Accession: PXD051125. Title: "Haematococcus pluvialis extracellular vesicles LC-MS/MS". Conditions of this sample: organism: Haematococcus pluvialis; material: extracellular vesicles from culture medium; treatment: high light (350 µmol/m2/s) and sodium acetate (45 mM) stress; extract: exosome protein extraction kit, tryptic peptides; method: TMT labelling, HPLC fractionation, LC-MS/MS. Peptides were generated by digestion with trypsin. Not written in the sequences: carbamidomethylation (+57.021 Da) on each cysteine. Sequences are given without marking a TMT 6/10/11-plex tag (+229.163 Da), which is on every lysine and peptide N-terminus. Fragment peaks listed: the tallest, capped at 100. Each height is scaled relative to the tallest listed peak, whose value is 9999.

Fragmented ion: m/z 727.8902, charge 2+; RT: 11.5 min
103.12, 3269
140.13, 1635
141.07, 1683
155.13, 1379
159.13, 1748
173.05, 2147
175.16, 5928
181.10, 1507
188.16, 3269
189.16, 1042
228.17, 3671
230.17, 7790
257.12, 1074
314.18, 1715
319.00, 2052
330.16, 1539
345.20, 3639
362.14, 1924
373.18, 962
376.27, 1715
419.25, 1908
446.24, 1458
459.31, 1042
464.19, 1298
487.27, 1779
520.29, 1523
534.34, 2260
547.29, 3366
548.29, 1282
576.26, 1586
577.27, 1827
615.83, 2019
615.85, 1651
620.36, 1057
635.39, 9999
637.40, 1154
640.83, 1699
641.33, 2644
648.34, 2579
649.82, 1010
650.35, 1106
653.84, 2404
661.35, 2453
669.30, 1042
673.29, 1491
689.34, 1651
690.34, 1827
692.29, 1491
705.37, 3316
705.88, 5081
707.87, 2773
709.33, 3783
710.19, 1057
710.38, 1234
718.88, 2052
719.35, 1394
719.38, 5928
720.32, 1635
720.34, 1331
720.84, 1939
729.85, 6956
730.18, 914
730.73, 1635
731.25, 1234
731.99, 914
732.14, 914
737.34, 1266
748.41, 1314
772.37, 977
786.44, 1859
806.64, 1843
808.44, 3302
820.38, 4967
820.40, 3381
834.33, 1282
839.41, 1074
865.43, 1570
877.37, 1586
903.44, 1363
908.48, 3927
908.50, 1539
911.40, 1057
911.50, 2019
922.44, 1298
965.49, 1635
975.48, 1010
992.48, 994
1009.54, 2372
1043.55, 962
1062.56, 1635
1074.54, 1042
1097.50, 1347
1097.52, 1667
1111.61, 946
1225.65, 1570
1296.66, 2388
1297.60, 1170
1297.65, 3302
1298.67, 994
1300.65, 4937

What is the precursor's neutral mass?
Computed: 1453.766 Da. Method: (m/z − 1.00728) × 2.

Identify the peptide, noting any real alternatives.
1. DTTTGDTASK (99%)

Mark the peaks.
m/z 635.39: y4
m/z 230.17: intact tag
m/z 719.38: precursor-NH3^2
m/z 908.48: y7
m/z 345.20: b1
m/z 820.40: b6
m/z 547.29: b3
m/z 705.37: b5
m/z 648.34: b4
m/z 1009.54: y8
m/z 534.34: y3
m/z 718.88: precursor-H2O^2
m/z 376.27: y1
m/z 446.24: b2
m/z 992.48: b8

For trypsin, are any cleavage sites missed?
No, none.